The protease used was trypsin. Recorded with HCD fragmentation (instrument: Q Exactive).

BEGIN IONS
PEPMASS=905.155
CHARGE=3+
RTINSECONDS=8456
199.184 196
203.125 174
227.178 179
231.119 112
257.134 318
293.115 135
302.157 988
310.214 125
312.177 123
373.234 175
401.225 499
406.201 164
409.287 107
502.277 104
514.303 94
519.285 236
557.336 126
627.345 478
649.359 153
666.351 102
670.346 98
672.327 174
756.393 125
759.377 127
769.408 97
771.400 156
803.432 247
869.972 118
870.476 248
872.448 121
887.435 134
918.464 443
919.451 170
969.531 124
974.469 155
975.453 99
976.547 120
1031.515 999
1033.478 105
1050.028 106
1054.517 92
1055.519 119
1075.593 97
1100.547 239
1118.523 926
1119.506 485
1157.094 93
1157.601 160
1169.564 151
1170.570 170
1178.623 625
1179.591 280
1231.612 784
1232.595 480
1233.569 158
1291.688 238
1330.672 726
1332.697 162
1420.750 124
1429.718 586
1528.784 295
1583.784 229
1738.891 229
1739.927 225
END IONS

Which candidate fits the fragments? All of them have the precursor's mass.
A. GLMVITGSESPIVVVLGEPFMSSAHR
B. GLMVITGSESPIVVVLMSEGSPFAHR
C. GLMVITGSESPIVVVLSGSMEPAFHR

(C)

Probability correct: 0.99
Annotation: 231.119: internal MV; 257.134: y4-NH3 2+; 302.157: b3; 310.214: internal PIV; 312.177: y2; 401.225: b4; 514.303: b5; 627.345: y5; 756.393: y6; 869.972: y16 2+; 887.435: y7; 974.469: y8; 1050.028: y20 2+; 1054.517: b11-H2O; 1055.519: b11-H2O isotope; 1100.547: y21 2+; 1118.523: y10; 1157.094: y22 2+; 1157.601: y22 2+ isotope; 1231.612: y11; 1330.672: y12; 1429.718: y13; 1528.784: y14; 1739.927: b18